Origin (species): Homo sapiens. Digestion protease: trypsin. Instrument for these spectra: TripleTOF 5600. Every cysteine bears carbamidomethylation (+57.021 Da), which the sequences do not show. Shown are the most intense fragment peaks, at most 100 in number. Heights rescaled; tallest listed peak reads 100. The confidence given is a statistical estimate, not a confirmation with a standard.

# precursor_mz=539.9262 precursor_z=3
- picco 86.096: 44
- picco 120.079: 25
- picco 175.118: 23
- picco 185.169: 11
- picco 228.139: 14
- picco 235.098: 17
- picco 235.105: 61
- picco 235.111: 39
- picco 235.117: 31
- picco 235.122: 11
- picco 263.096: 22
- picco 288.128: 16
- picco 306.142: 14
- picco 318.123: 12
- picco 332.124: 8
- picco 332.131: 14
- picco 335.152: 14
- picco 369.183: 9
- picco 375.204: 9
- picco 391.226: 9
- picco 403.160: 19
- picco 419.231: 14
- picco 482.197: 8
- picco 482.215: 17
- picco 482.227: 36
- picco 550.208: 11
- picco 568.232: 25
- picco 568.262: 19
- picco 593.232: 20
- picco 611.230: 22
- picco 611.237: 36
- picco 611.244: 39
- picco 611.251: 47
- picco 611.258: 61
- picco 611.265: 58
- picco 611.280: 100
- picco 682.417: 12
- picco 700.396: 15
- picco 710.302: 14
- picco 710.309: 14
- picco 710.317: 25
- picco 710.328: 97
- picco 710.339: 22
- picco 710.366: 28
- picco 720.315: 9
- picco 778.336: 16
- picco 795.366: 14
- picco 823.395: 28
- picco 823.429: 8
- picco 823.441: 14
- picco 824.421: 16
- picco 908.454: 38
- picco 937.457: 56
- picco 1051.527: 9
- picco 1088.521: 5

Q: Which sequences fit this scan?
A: {"DFSAFINLVEFCR": 0.99}

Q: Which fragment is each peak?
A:
ion	m/z
y5	710.33
a2	235.11
y4	611.26
y7	937.46
immonium L/I	86.10
b8	908.45
immonium F	120.08
b5	568.23
y1	175.12
b4-18	403.16
y3	482.22
b7-17	778.34
y2	335.15
b7	795.37
internal-FSA	306.14
internal-SAFI	419.23
y2-17	318.12
internal-FIN	375.20
b3-18	332.12
y6	823.43